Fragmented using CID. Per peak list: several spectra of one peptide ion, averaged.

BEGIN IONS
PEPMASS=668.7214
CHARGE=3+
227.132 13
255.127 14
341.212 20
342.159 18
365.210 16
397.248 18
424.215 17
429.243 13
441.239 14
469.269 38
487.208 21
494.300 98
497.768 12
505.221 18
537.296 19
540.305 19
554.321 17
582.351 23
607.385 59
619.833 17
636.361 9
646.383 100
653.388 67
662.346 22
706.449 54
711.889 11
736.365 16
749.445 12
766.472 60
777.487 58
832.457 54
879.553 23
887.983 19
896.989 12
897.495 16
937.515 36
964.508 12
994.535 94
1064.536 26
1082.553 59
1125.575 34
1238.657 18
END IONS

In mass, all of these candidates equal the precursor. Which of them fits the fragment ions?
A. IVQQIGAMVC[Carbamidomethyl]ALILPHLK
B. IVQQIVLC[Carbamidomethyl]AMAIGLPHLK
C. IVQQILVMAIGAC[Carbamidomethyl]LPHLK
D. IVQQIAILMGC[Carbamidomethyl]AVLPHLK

D
b and y ions that find a matching peak: 8 for A, 10 for B, 9 for C and 19 for D.

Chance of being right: 99%
Fragment assignments: 341.212 b3, 397.248 y3, 429.243 internal AILM, 441.239 internal QQIA, 469.269 b4, 494.300 y4, 497.768 y9^2, 582.351 b5, 607.385 y5, 619.833 y11^2, 636.361 b6-NH3, 653.388 b6, 706.449 y6, 711.889 y13^2, 749.445 b7-NH3, 766.472 b7, 777.487 y7, 832.457 y15^2, 879.553 b8, 887.983 y16-NH3^2, 937.515 y8, 994.535 y9, 1125.575 y10, 1238.657 y11